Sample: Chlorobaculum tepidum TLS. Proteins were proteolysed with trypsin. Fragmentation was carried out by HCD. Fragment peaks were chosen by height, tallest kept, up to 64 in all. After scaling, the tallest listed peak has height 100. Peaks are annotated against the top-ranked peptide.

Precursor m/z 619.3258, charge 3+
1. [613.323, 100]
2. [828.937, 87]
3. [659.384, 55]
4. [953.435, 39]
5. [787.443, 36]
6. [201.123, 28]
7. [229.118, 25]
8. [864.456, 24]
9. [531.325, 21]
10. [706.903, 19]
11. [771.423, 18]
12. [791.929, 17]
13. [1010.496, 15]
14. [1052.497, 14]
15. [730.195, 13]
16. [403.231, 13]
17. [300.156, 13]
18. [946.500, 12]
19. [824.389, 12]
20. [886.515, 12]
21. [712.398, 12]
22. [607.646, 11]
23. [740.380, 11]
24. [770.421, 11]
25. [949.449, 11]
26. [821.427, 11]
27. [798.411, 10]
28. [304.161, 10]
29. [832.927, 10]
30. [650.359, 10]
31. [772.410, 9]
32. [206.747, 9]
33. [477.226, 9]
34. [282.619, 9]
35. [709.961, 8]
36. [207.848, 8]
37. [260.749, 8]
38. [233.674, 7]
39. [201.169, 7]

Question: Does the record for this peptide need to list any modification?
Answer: No, none to report.

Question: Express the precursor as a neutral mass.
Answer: 1854.956 Da [(m/z − 1.00728) × 3].

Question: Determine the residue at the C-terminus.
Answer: Arginine (R).

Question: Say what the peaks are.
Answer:
201.123: int EV-CO
229.118: int EV
304.161: y2
403.231: y3
531.325: y4
613.323: parent-H2O+++
650.359: y11++
659.384: y6
706.903: y12++
770.421: y7-NH3
771.423: y13++
787.443: y7
824.389: b7-NH3
828.937: y14++
864.456: y15++
886.515: y8
953.435: b8-NH3
1052.497: b9-NH3

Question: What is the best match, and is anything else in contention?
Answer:
1. QADEIRQEVQGAKVER, 99%

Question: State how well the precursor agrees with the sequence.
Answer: Expected m/z 619.3255; deviation +0.4 ppm.